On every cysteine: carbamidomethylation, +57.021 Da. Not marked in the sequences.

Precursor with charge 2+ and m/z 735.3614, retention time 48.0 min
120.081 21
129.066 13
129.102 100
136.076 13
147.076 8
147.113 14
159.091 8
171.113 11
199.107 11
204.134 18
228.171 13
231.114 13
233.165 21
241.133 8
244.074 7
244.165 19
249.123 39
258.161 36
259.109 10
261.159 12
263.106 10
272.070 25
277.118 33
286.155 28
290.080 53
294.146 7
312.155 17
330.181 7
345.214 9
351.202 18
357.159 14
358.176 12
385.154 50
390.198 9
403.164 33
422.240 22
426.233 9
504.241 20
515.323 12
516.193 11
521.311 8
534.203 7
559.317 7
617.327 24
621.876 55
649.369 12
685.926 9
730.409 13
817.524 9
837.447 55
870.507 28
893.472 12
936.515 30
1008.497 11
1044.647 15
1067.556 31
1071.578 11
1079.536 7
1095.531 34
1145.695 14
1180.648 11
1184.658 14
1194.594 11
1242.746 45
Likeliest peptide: ECIMVTSGAVAFGK
Chance of being right: 0.99
Mods: only the fixed ones
Monoisotopic mass: 1468.7054 Da
Precursor error: +1.9 ppm
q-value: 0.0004
Protein's organism: Psylliodes chrysocephalus
Peak labels:
mz,ion
147.113,y1 +K
204.134,y2 +G
351.202,y3 +F
422.240,y4 +A
521.311,y5 +V
649.369,y7 +GA
837.447,y9 +TS
936.515,y10 +V
1067.556,y11 +M
1180.648,y12 +I
290.080,b2 +EC
403.164,b3 +I
534.203,b4 +M
129.102,y1-H2O
272.070,b2-H2O
385.154,b3-H2O
516.193,b4-H2O
120.081,Imm-F

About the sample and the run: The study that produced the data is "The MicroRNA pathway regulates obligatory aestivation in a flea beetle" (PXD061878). Sample from Psylliodes chrysocephalus. Recorded for this sample: material: whole body, adult females (pool of 4). The peptides come from proteins digested with trypsin. Instrument: Q Exactive, HCD.